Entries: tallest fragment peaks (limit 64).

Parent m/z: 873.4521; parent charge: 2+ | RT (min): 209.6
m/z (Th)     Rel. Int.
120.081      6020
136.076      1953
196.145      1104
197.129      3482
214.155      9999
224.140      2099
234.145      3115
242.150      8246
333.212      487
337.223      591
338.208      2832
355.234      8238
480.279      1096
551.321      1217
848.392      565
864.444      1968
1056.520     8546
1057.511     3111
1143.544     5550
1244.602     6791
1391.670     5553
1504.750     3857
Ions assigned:
* 234.145 = y2
* 333.212 = y3
* 480.279 = y4
* 551.321 = y5
* 1056.520 = y9
* 1143.544 = y10
* 1244.602 = y11
* 1391.670 = y12
* 1504.750 = y13
* 242.150 = b2
* 355.234 = b3
* 224.140 = b2-H2O
* 337.223 = b3-H2O
* 338.208 = b3-NH3
* 214.155 = a2
* 864.444 = precursor-H2O^2
* 120.081 = F immonium
* 136.076 = Y immonium
Peptide: QLLFTSPNYMAFVSK, probability 99%
Error: +2.2 ppm; Matched intensity: 90%; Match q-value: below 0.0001; Protein match: Quinoprotein glucose dehydrogenase (gcd, Q88MX4); Protein positions: 620-634; Species: Pseudomonas putida; Observed mass: 1744.890 Da

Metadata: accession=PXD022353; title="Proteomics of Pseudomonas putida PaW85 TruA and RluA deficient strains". The specimen is from Pseudomonas putida KT2440. The peptides come from proteins digested with trypsin. The measurements were made on LTQ Orbitrap XL.